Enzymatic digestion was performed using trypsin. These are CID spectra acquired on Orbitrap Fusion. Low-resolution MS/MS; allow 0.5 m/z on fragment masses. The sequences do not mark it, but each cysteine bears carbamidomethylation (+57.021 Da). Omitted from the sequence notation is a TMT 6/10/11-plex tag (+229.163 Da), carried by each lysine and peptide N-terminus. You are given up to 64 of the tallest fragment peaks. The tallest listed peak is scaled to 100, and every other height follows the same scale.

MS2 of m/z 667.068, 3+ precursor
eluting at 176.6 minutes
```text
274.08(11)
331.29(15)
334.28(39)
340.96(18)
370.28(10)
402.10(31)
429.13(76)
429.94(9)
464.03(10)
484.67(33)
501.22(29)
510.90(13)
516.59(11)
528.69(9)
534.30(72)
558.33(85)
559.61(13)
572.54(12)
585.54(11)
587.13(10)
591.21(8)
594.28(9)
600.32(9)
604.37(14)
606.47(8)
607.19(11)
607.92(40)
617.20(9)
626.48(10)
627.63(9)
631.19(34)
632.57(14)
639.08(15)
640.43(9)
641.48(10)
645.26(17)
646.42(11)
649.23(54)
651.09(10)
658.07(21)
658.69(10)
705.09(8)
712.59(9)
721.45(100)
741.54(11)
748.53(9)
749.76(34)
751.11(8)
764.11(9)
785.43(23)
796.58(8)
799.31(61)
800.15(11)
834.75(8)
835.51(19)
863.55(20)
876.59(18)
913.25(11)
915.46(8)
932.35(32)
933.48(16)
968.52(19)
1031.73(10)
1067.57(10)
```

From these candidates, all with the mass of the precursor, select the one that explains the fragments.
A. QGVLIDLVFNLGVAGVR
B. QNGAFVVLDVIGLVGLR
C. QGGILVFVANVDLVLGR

Result: A, QGVLIDLVFNLGVAGVR. Matched b and y ions: 13 for A, 3 for B and 4 for C.

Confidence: 99%
Peak identities:
274.08 y2
331.29 y3
402.10 y4
501.22 y5
516.59 y10^2
534.30 b8^2
558.33 y6
607.92 b9^2
721.45 b11^2
749.76 b12^2
785.43 y8
799.31 b13^2
863.55 b15^2
913.25 b16^2
932.35 y9
933.48 y9 iso1
968.52 b7
1067.57 b8